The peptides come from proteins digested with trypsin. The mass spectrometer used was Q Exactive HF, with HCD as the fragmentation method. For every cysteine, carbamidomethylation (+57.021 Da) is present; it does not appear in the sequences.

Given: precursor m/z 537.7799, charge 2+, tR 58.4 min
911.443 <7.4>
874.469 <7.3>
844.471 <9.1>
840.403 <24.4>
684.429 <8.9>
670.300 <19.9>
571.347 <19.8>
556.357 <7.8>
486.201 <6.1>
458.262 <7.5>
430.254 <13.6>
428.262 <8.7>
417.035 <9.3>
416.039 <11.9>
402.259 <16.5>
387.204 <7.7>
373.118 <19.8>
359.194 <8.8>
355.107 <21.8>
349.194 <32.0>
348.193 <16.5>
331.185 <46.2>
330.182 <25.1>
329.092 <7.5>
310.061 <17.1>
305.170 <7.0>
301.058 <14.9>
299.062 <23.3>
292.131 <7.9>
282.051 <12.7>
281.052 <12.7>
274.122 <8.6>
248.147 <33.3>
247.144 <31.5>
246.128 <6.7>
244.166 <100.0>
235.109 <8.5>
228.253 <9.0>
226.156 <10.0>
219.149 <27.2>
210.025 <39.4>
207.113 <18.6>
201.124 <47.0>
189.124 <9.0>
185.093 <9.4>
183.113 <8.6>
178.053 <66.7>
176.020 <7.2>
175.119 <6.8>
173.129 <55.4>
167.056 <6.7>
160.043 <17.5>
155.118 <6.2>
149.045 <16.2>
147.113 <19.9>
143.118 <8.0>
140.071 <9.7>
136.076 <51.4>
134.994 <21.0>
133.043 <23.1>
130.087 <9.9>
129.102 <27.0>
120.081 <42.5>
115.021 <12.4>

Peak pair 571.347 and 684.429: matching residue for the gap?
The match is leucine or isoleucine (L/I): gap 113.082, residue mass 113.084.

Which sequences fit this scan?
  ETCLLVDPK (0.99)

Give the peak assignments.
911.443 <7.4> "n/a"
874.469 <7.3> "n/a"
844.471 <9.1> "n/a"
840.403 <24.4> "n/a"
684.429 <8.9> "y6+"
670.300 <19.9> "n/a"
571.347 <19.8> "y5+"
556.357 <7.8> "n/a"
486.201 <6.1> "b4-H2O+"
458.262 <7.5> "y4+"
430.254 <13.6> "n/a"
428.262 <8.7> "n/a"
417.035 <9.3> "n/a"
416.039 <11.9> "n/a"
402.259 <16.5> "n/a"
387.204 <7.7> "n/a"
373.118 <19.8> "b3-H2O+"
359.194 <8.8> "y3+"
355.107 <21.8> "n/a"
349.194 <32.0> "n/a"
348.193 <16.5> "n/a"
331.185 <46.2> "n/a"
330.182 <25.1> "n/a"
329.092 <7.5> "n/a"
310.061 <17.1> "n/a"
305.170 <7.0> "n/a"
301.058 <14.9> "n/a"
299.062 <23.3> "n/a"
292.131 <7.9> "n/a"
282.051 <12.7> "n/a"
281.052 <12.7> "n/a"
274.122 <8.6> "n/a"
248.147 <33.3> "n/a"
247.144 <31.5> "n/a"
246.128 <6.7> "n/a"
244.166 <100.0> "y2+"
235.109 <8.5> "n/a"
228.253 <9.0> "n/a"
226.156 <10.0> "y2-H2O+"
219.149 <27.2> "n/a"
210.025 <39.4> "n/a"
207.113 <18.6> "n/a"
201.124 <47.0> "n/a"
189.124 <9.0> "n/a"
185.093 <9.4> "n/a"
183.113 <8.6> "n/a"
178.053 <66.7> "n/a"
176.020 <7.2> "n/a"
175.119 <6.8> "n/a"
173.129 <55.4> "n/a"
167.056 <6.7> "n/a"
160.043 <17.5> "n/a"
155.118 <6.2> "n/a"
149.045 <16.2> "n/a"
147.113 <19.9> "y1+"
143.118 <8.0> "n/a"
140.071 <9.7> "n/a"
136.076 <51.4> "n/a"
134.994 <21.0> "n/a"
133.043 <23.1> "imm. C(cam)"
130.087 <9.9> "y1-NH3+"
129.102 <27.0> "y1-H2O+"
120.081 <42.5> "n/a"
115.021 <12.4> "n/a"

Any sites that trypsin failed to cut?
No missed sites.

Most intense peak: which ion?
At m/z 244.166: y2+, corresponding to the last 2 residues (PK), charge 1+.

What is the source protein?
Aminopeptidase (LOC112464068, A0A6J1QWA9, Temnothorax curvispinosus), residues 354 to 362; it is shared, with other genes numbering 1.

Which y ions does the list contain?
y1, y2, y3, y4, y5 and y6.